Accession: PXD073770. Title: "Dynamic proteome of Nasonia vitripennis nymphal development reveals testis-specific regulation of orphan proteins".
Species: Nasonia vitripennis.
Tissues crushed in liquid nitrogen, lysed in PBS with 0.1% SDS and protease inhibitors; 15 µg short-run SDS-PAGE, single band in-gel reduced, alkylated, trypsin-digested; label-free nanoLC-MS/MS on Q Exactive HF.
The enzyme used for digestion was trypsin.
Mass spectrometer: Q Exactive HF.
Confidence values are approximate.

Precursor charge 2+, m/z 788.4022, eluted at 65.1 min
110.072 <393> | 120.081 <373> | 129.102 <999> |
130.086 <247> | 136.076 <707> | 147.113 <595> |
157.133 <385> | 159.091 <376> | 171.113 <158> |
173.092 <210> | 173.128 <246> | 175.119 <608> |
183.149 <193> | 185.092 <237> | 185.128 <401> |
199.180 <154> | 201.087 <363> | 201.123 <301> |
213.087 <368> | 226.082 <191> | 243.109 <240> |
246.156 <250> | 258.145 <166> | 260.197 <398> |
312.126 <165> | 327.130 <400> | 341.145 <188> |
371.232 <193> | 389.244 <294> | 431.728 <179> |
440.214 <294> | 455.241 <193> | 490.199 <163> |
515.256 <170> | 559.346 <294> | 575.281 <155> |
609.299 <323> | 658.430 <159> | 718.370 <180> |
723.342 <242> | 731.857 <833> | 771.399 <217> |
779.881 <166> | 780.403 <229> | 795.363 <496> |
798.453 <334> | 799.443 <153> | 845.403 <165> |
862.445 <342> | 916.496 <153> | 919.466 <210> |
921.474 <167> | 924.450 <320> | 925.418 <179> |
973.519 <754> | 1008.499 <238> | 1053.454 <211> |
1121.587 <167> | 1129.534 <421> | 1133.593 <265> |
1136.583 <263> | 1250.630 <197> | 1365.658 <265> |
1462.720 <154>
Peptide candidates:
- IPDNYGEEVGIELK, 0.99
Mods: none
Intensity explained: 39%
Protein: DNA helicase (A0A7M7GE33)
Species: Nasonia vitripennis
Precursor neutral mass: 1574.790 Da
Order not fixed by the main ion series: E7-V9, G10-I11
Annotation: 147.113 y1, 260.197 y2, 389.244 y3, 559.346 y5, 916.496 y8, 973.519 y9, 1136.583 y10, 1250.630 y11, 1365.658 y12, 731.857 y13(2+), 440.214 b4, 129.102 y1-18, 130.086 y1-17, 371.232 y3-18, 723.342 y13-17(2+), 183.149 a2, 779.881 precursor-17(2+), 327.130 int(PDN), 136.076 immonium Y